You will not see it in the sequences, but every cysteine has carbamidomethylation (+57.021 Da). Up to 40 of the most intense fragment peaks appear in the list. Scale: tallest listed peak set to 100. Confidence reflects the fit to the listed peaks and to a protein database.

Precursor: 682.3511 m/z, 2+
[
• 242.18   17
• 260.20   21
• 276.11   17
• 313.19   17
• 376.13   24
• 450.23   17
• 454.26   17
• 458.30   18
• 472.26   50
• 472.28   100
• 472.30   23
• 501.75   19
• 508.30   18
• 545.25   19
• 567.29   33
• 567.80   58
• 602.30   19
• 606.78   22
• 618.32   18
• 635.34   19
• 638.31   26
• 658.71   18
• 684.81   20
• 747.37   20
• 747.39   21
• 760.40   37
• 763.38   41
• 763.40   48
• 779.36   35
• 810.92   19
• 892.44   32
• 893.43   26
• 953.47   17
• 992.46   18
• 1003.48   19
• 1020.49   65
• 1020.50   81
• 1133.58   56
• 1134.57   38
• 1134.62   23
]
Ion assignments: 260.20 = y2, 472.28 = y4, 635.34 = y5, 763.40 = y6, 1020.50 = y8, 1133.58 = y9, 567.29 = y9^2, 472.26 = b4, 892.44 = b7, 454.26 = y4-H2O, 618.32 = y5-NH3, 1003.48 = y8-NH3, 501.75 = y8-H2O^2
Match: MVIQEQYPDLK
Confidence: 0.99
Alternative assignments: none
Mods: none; Formula: C61H98N14O19S; Species: Caulobacter vibrioides; Cleavage: one end was not made by the enzyme

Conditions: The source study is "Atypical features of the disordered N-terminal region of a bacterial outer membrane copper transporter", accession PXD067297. Sample: Caulobacter vibrioides NA1000. Recorded for this sample: strain: NA1000; medium: PYE. Protease: trypsin. Source instrument: timsTOF Pro.